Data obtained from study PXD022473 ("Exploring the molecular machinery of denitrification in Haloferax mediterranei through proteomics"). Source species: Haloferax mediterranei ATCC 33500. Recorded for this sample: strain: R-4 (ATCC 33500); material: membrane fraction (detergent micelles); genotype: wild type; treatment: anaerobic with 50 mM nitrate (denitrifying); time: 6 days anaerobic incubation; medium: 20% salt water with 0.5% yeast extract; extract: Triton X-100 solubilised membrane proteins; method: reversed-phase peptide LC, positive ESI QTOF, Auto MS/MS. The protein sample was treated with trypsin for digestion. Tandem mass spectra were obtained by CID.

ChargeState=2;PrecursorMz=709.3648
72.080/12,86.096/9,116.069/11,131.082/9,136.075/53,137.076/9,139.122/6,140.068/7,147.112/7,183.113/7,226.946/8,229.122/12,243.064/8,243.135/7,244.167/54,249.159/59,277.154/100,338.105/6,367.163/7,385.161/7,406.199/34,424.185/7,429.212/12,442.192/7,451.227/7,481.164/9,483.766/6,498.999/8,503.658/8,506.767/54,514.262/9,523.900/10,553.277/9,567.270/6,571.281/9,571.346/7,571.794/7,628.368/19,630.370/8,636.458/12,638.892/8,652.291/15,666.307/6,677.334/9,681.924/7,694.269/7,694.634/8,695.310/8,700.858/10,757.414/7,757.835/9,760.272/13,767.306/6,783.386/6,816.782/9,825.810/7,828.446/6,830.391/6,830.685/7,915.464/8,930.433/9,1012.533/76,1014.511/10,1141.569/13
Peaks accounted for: 72.080 -> Imm-V; 86.096 -> Imm-L/I; 136.075 -> Imm-Y; 137.076 -> Imm-Y isotope; 147.112 -> y1; 243.135 -> internal LE; 244.167 -> y2; 249.159 -> a2; 277.154 -> b2; 406.199 -> b3; 442.192 -> internal PSAEG; 506.767 -> y10 2+; 571.281 -> y11 2+; 571.346 -> y5; 628.368 -> y6; 700.858 -> precursor-NH3 2+; 757.414 -> y7; 828.446 -> y8; 915.464 -> y9; 1012.533 -> y10; 1141.569 -> y11
Peptide: YLEPSAEGVDIPK [secure]
PTMs: none
Monoisotopic mass: 1416.7137 Da
Share of listed intensity explained: 61%
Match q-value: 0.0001
Source protein: Diadenylate cyclase (dacZ, I3R5F0)
Taxon: Haloferax mediterranei
Observed mass: 1416.715 Da